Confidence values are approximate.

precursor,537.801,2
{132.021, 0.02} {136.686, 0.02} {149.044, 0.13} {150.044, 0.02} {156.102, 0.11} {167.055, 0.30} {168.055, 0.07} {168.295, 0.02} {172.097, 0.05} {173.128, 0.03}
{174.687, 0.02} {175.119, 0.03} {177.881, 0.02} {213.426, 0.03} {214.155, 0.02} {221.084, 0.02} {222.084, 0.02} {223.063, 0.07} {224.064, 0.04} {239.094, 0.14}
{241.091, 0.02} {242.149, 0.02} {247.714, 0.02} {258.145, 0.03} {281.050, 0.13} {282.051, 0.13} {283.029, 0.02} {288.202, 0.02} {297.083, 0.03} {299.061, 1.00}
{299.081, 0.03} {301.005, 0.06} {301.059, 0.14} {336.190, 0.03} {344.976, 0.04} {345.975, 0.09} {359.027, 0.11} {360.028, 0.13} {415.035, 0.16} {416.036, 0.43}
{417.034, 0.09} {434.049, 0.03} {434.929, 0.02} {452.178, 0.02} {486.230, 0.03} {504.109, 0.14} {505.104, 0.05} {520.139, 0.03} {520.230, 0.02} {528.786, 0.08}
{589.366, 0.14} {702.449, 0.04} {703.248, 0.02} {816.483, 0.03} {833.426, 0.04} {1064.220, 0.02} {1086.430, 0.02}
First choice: SGNNITK[Lactyl]LR
Match probability: 40%
Not ruled out: none
Precursor neutral mass: 1073.587 Da
Peak annotations: 175.119 is y_1; 288.202 is y_2; 589.366 is y_4; 702.449 is y_5; 486.230 is b_5; 241.091 is b_3-H2O

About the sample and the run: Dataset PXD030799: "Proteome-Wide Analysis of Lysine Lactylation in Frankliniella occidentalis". This one is from Frankliniella sp. BIOUG14947-G11. Experimental condition: material: whole insect; extract: anti-lactyllysine immunoaffinity enrichment. The sample was digested using trypsin. The instrument in this experiment was Q Exactive HF; ions were fragmented by HCD.